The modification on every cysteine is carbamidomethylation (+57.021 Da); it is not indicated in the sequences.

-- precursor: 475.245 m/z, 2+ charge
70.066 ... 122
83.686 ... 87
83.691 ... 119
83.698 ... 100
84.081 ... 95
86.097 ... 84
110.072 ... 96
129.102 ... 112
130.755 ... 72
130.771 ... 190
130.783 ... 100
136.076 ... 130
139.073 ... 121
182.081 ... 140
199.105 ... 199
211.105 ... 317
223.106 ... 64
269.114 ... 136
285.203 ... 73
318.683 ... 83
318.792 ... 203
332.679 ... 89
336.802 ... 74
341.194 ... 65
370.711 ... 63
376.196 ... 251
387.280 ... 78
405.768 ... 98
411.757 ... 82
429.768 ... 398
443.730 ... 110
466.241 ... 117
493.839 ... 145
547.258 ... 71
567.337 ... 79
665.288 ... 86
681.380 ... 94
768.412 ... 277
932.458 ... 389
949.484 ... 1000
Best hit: RKPGAGNSY
Reliability: 0.98
Calculated mass: 948.4777 Da | Intensity explained: 44% | Bonds covered: 4 of 8 | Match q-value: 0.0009 | From protein: Voltage-gated potassium channel regulatory subunit KCNG1 (KCNG1, Q9UIX4) | Residues: 326-334 | Precursor neutral mass: 948.475 Da | Order not shown by the fragments: R1-K2, P3-G6
Peaks accounted for: {"y1+": 182.081, "y2+": 269.114, "y7+": 665.288, "b2+": 285.203, "b6+": 567.337, "b7+": 681.380, "b7++": 341.194, "b8+": 768.412, "b7-NH3++": 332.679, "b8-NH3++": 376.196, "precursor-H2O++": 466.241, "precursor+": 949.484, "P immonium": 70.066, "K-NH3 immonium": 84.081, "Y immonium": 136.076}

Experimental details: The biological material was derived from Homo sapiens. The peptides were measured without protease digestion. Which instrument? Q Exactive HF.